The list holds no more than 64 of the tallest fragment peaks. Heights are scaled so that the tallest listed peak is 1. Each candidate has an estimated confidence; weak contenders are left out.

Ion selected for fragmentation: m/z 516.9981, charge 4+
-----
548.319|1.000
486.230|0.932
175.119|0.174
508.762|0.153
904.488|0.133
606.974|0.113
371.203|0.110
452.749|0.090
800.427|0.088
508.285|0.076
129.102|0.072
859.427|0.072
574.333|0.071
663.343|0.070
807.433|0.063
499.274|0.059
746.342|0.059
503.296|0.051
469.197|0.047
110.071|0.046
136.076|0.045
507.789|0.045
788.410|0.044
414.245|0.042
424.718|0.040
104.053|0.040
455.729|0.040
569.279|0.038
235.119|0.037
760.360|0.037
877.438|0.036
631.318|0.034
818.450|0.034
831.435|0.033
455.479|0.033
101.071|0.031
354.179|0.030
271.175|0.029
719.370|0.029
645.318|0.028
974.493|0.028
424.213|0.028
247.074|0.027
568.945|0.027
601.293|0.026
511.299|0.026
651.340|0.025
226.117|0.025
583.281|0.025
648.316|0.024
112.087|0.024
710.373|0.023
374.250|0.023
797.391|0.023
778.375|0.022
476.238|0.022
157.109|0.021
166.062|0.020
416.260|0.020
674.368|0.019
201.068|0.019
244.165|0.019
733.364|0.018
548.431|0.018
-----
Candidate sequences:
- MDPQQKEAWYNYHKAR (90%)
Modified residues: none
Monoisotopic mass: 2063.9636 Da
Error: -0.1 ppm
Cleavages seen: 11 of 15
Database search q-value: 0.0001
Organism: Akkermansia muciniphila
Residues whose order the peaks leave open: P3-Q4, K6-A8, K14-A15
Identified fragments: 101.071 immonium Q | 104.053 immonium M | 110.071 immonium H | 112.087 immonium R-NH3 | 136.076 immonium Y | 175.119 y1 | 247.074 b2 | 374.250 y3 | 455.479 y14++++ | 455.729 y14++++ isotope | 476.238 y7++ | 511.299 y4 | 569.279 y8++ | 606.974 y14+++ | 645.318 y15+++ | 674.368 y5 | 733.364 y11++ | 788.410 y6 | 797.391 y12++
Probable co-eluting peptide: RVDDPYLR [z=2] - 371.203 b3 | 486.230 b4 | 548.319 y4 | 583.281 b5 | 663.343 y5 | 746.342 b6 | 859.427 b7 | 877.438 y7

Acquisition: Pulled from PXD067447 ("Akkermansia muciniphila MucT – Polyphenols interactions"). Sample organism: Akkermansia muciniphila ATCC BAA-835. Sample details: strain: MucT (ATCC BAA-835); material: cells; medium: basal medium; treatment: vehicle control; time: 21 h. The digesting enzyme was trypsin. Spectra from Orbitrap Exploris 480, fragmentation method HCD.